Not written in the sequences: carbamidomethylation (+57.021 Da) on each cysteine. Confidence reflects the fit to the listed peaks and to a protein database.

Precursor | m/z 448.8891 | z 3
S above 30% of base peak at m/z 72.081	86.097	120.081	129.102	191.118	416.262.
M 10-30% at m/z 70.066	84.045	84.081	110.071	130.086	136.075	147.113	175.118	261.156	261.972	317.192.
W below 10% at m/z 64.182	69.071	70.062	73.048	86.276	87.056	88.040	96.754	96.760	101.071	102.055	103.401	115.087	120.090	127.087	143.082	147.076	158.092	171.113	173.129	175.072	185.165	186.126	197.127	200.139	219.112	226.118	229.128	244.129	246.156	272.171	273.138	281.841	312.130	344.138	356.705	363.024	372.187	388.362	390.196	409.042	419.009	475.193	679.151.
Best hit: SSHYPDEIVAAR (99%)
Elemental formula: C58H89N17O20; Calculated mass: 1343.6470 Da; Error: -1.1 ppm; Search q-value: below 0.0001; Source protein: glutamine--fructose-6-phosphate transaminase (isomerizing) (TRIADDRAFT_49689, B3RLP7); Protein positions: 184-195; Precursor neutral mass: 1343.645 Da; Order not fixed by the main ion series: P5-D6, E7-I8
Explained peaks: 175.12 (y1) | 246.16 (y2) | 317.19 (y3) | 416.26 (y4) | 175.07 (b2) | 312.13 (b3) | 475.19 (b4) | 344.14 (b6 2+) | 158.09 (y1-NH3) | 229.13 (y2-NH3) | 147.08 (a2) | 115.09 (int. AA-CO) | 143.08 (int. AA) | 171.11 (int. VA) | 70.07 (imm P) | 72.08 (imm V) | 84.05 (imm E-H2O) | 86.10 (imm L/I) | 88.04 (imm D) | 102.06 (imm E) | 110.07 (imm H) | 136.08 (imm Y)

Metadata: The sample was sourced from Trichoplax sp. H2. The sample: material: whole animals. Digestion protease: trypsin. Which instrument and fragmentation? Q Exactive and HCD.